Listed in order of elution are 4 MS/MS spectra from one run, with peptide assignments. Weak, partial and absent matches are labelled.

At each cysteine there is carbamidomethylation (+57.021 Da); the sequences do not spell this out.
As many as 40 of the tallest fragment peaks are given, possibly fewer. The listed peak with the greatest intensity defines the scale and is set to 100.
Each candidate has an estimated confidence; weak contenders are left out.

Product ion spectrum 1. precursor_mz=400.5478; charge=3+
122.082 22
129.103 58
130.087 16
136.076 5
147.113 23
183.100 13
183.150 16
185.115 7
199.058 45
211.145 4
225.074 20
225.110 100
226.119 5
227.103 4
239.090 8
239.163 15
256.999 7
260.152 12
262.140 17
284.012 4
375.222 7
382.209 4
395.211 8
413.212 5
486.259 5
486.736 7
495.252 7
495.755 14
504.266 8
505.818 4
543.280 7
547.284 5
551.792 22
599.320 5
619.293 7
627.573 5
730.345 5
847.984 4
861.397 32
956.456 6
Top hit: PLKNQDEIN[+0.9840]K (99%)
Backbone bonds with an ion: 8 of 9 | Order not fixed by the main ion series: N4-Q5
Matched peaks:
122.082 22 n/a
129.103 58 y1-H2O+
130.087 16 y1-NH3+
136.076 5 n/a
147.113 23 y1+
183.100 13 n/a
183.150 16 a2+
185.115 7 n/a
199.058 45 n/a
211.145 4 b2+
225.074 20 n/a
225.110 100 n/a
226.119 5 n/a
227.103 4 n/a
239.090 8 n/a
239.163 15 n/a
256.999 7 n/a
260.152 12 n/a
262.140 17 y2+
284.012 4 n/a
375.222 7 y3+
382.209 4 n/a
395.211 8 n/a
413.212 5 b7++
486.259 5 y4-H2O+
486.736 7 y8-NH3++
495.252 7 y8++
495.755 14 n/a
504.266 8 y4+
505.818 4 n/a
543.280 7 y9-NH3++
547.284 5 n/a
551.792 22 y9++
599.320 5 n/a
619.293 7 y5+
627.573 5 n/a
730.345 5 n/a
847.984 4 n/a
861.397 32 y7+
956.456 6 n/a

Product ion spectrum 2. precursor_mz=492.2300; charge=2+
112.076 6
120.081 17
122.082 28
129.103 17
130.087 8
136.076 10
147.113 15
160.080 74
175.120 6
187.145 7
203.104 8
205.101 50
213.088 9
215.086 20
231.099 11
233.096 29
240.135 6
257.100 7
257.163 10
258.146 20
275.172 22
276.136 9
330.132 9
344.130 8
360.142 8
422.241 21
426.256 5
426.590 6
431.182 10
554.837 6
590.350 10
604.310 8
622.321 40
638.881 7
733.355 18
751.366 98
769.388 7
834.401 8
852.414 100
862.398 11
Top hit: MTEEAFQK (99%)
Backbone bonds with an ion: 6 of 7 | Order not fixed by the main ion series: E4-A5
Matched peaks:
112.076 6 n/a
120.081 17 immonium F
122.082 28 n/a
129.103 17 y1-H2O+
130.087 8 y1-NH3+
136.076 10 n/a
147.113 15 y1+
160.080 74 n/a
175.120 6 n/a
187.145 7 n/a
203.104 8 TE-CO internal
205.101 50 a2+
213.088 9 TE-H2O internal
215.086 20 b2-H2O+
231.099 11 TE internal
233.096 29 b2+
240.135 6 n/a
257.100 7 n/a
257.163 10 y2-H2O+
258.146 20 y2-NH3+
275.172 22 y2+
276.136 9 FQ internal
330.132 9 EEA internal
344.130 8 b3-H2O+
360.142 8 TEE internal
422.241 21 y3+
426.256 5 n/a
426.590 6 n/a
431.182 10 TEEA internal
554.837 6 n/a
590.350 10 n/a
604.310 8 y5-H2O+
622.321 40 y5+
638.881 7 n/a
733.355 18 y6-H2O+
751.366 98 y6+
769.388 7 n/a
834.401 8 y7-H2O+
852.414 100 y7+
862.398 11 n/a

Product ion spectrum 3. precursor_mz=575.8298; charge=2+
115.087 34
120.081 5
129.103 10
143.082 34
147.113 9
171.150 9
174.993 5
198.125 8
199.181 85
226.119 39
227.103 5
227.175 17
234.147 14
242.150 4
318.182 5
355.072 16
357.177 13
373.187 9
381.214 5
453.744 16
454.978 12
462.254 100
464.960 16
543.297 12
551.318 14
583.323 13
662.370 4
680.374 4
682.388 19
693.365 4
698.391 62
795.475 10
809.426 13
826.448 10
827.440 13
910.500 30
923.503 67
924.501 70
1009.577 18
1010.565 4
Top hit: LIPQFGLFSK as its M+1 isotope (80%); alternatively LIPQ[+0.9840]FGLFSK (10%)
A deamidated peptide is hard to tell from a heavier isotope of the unmodified one.
Matched peaks under the best match:
115.087 34 n/a
120.081 5 immonium F
129.103 10 y1-H2O+
143.082 34 n/a
147.113 9 y1+
171.150 9 n/a
174.993 5 n/a
198.125 8 PQ-CO internal
199.181 85 a2+
226.119 39 PQ internal
227.103 5 n/a
227.175 17 b2+
234.147 14 y2+
242.150 4 n/a
318.182 5 FGL internal
355.072 16 n/a
357.177 13 n/a
373.187 9 PQF internal
381.214 5 y3+
453.744 16 y8-NH3++
454.978 12 n/a
462.254 100 y8++
464.960 16 n/a
543.297 12 PQFGL internal
551.318 14 y5+
583.323 13 n/a
662.370 4 n/a
680.374 4 y6-H2O+
682.388 19 n/a
693.365 4 n/a
698.391 62 y6+
795.475 10 n/a
809.426 13 y7-NH3+
826.448 10 y7+
827.440 13 n/a
910.500 30 n/a
923.503 67 y8+
924.501 70 y8+ 13C
1009.577 18 n/a
1010.565 4 n/a

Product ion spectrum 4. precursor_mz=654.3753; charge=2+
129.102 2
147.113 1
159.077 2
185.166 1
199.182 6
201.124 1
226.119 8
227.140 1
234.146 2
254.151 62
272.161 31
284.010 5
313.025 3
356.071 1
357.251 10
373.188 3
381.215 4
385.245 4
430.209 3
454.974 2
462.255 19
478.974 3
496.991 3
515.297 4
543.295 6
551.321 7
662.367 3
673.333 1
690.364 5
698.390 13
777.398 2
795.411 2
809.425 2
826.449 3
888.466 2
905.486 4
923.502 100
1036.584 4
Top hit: ASLIPQFGLFSK (99%)
Backbone bonds with an ion: 9 of 11 | Order not fixed by the main ion series: A1-S2, G8-L9
Matched peaks:
129.102 2 y1-H2O+
147.113 1 y1+
159.077 2 b2+
185.166 1 n/a
199.182 6 n/a
201.124 1 SL internal
226.119 8 PQ internal
227.140 1 n/a
234.146 2 y2+
254.151 62 b3-H2O+
272.161 31 b3+
284.010 5 n/a
313.025 3 n/a
356.071 1 n/a
357.251 10 a4+
373.188 3 PQF internal
381.215 4 y3+
385.245 4 b4+
430.209 3 PQFG internal
454.974 2 n/a
462.255 19 y8++
478.974 3 n/a
496.991 3 n/a
515.297 4 n/a
543.295 6 PQFGL internal
551.321 7 y5+
662.367 3 n/a
673.333 1 n/a
690.364 5 PQFGLF internal
698.390 13 y6+
777.398 2 n/a
795.411 2 n/a
809.425 2 y7-NH3+
826.449 3 y7+
888.466 2 n/a
905.486 4 y8-H2O+
923.502 100 y8+
1036.584 4 y9+

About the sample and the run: The sample was prepared from Homo sapiens. The peptide ions were fragmented by HCD.